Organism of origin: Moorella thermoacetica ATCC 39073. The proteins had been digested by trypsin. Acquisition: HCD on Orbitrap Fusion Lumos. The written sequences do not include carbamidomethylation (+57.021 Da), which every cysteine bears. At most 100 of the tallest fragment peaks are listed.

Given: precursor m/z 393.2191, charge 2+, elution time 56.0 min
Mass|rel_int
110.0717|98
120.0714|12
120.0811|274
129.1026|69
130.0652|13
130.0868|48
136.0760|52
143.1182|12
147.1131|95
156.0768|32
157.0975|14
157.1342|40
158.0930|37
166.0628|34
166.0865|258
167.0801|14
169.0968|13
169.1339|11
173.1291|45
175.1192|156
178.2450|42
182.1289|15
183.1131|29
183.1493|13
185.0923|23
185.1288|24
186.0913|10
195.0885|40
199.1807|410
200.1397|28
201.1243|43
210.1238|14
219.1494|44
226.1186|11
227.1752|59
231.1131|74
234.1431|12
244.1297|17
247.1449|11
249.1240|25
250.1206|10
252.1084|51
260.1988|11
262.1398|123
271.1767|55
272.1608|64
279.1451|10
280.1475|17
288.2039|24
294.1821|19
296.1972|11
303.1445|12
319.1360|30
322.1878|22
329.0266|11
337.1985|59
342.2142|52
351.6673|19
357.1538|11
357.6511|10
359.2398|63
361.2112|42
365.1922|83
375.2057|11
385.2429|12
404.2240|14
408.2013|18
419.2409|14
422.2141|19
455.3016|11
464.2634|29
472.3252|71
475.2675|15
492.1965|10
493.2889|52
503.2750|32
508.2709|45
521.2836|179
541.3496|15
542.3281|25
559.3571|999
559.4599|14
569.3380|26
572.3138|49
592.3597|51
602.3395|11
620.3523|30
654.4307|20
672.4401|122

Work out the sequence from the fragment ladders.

The precursor at m/z 393.2191 with charge 2+ has a neutral mass of 784.424 Da.

For the b series, read from the N-terminus and start from a proton (1.007):
b2 195.0885: +194.0812 = perhaps G + H (order unknown)
b3 252.1084: +57.0199 = G
b4 365.1922: +113.0838 = L/I
b5 464.2634: +99.0712 = V
b6 521.2836: +57.0202 = G
b7 620.3523: +99.0687 = V
From: last b ion; to: whole peptide (MH+ - H2O); difference: 147.07 = F

Result: {194.0812}GLVGVF, incomplete where a mass is shown. Read L as L or I.

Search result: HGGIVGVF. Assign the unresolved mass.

Gap 194.0812 -> HG (194.080)
Its calculated mass is 784.423 Da, and the precursor gives 784.424.

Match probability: 95%
Identified fragments: [(120.0811, "imm(F)"), (166.0865, "y1"), (521.2836, "b6"), (110.0717, "imm(H)"), (365.1922, "b4"), (337.1985, "a4"), (493.2889, "a6"), (592.3597, "a7"), (252.1084, "b3"), (195.0885, "b2"), (503.2750, "b6-H2O"), (620.3523, "b7"), (464.2634, "b5"), (247.1449, "y2-H2O"), (602.3395, "b7-H2O")]